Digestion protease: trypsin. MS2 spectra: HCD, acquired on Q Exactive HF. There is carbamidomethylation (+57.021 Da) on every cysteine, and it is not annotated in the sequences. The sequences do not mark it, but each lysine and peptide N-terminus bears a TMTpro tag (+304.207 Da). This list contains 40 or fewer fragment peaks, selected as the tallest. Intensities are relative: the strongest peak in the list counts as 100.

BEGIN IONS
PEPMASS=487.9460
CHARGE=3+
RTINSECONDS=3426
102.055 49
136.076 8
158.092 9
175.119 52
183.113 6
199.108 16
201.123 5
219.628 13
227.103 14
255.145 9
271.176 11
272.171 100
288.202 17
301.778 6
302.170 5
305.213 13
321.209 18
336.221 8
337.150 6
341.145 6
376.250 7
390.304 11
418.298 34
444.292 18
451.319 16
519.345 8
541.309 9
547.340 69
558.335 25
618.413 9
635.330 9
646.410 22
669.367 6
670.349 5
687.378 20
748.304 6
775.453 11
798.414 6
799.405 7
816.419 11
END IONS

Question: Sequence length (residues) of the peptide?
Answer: Number of residues: 10.

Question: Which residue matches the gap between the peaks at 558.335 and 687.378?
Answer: A gap of 129.043 fits glutamate (E), residue mass 129.043.

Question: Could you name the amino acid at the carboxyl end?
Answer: R (arginine).

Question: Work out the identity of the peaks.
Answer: 175.119 y1, 288.202 y2, 444.292 y4, 558.335 y5, 687.378 y6, 816.419 y7, 418.298 b1, 547.340 b2, 646.410 b3, 775.453 b4, 158.092 y1-17, 271.176 y2-17, 541.309 y5-17, 669.367 y6-18, 670.349 y6-17, 798.414 y7-18, 390.304 a1, 519.345 a2, 618.413 a3, 102.055 immonium E, 305.213 intact tag

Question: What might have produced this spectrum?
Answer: IEVEENGVLR
Reliability: 0.99